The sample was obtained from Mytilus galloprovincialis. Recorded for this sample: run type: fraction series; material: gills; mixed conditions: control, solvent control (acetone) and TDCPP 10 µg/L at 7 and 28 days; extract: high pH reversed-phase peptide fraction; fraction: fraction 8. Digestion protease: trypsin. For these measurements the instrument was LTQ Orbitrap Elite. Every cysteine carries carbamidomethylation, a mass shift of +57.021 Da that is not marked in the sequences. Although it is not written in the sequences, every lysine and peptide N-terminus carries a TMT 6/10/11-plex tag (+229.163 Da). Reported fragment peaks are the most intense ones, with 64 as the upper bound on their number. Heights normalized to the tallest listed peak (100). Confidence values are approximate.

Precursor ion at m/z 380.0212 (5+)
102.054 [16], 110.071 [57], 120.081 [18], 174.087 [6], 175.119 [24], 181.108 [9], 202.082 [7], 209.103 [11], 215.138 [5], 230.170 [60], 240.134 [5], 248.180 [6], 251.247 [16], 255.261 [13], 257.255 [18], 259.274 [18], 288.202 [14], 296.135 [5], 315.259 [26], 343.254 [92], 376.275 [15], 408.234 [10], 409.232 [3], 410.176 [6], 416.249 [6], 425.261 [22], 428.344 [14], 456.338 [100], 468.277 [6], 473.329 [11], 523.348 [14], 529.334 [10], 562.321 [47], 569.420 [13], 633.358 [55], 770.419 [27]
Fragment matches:
175.119,y1
288.202,y2
425.261,y3
562.321,y4
633.358,y5
770.419,y6
343.254,b1
456.338,b2
569.420,b3
408.234,y3-NH3
315.259,a1
428.344,a2
174.087,int. NS-CO
181.108,int. AH-CO
202.082,int. NS
209.103,int. AH
296.135,int. SAH
410.176,int. NSAH
102.054,imm E
110.071,imm H
230.170,intact tag
Peptide call: LLLEGVNSAHAHHLR
Reliability: 99%
Modifications: only the fixed ones
Formula: C81[13C]4H139N26[15N]O22
Precursor error: +0.2 ppm
Matched intensity: 79%
Cleavages seen: 9 of 14
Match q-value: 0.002
Protein: Endophilin-B (MGAL_10B062503, A0A8B6EM84)
Position in protein: 149-163
Protein's organism: Mytilus galloprovincialis
Stretches of unproven order: E4-A9